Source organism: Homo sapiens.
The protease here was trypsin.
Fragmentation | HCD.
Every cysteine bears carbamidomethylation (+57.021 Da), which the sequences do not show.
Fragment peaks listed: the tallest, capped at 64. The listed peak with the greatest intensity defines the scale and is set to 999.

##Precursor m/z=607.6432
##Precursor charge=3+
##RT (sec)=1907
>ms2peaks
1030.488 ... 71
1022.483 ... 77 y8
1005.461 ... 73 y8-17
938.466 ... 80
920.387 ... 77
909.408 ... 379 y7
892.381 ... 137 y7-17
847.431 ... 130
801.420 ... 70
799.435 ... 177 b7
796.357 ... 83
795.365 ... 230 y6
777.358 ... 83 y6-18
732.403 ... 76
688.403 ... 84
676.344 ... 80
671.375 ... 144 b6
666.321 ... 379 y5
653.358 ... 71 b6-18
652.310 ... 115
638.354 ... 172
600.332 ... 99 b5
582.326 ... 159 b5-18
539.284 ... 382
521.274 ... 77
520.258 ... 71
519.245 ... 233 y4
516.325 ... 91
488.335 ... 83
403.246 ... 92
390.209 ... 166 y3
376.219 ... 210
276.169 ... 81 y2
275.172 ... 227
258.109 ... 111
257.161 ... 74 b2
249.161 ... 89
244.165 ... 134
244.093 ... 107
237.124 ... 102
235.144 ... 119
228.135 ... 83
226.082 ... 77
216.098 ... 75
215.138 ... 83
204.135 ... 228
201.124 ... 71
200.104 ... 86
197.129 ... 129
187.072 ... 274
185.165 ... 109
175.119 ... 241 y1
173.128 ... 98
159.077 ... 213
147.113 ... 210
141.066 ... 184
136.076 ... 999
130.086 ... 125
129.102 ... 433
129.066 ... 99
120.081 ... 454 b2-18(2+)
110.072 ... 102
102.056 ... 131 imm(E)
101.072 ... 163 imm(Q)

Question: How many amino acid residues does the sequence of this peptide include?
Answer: Residue count: 15.

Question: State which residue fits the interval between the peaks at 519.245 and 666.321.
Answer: The separation is 147.076, consistent with phenylalanine (F) at residue mass 147.068.

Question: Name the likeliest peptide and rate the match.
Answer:
- KQELTAQINEFENTR, probability 0.99

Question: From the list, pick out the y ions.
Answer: y1, y2, y3, y4, y5, y6, y7 and y8.